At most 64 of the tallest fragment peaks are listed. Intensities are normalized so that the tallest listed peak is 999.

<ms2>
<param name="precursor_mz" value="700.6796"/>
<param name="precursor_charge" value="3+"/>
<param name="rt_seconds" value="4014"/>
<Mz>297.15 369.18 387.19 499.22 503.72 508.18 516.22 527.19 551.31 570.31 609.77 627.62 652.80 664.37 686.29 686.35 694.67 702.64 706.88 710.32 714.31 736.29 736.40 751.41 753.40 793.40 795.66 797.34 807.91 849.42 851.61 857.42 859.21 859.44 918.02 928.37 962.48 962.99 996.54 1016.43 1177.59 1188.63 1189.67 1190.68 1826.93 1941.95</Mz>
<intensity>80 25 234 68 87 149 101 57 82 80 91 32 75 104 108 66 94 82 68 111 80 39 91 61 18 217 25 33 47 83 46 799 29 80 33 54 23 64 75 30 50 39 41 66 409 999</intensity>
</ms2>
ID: DSAIVN(deam)YFALRFDLDSPR
Confidence in the match: 25%
Matched peaks:
mz,ion
857.42,y14++
1826.93,y15
387.19,b4
694.67,prec-H2O+++
849.42,y7
807.91,y13++
369.18,b4-H2O

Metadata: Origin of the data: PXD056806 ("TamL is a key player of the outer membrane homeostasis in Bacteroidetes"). Origin (species): Flavobacterium johnsoniae. Sample conditions: medium: CYE medium. Proteins were digested with trypsin. Instrument of acquisition: timsTOF Pro.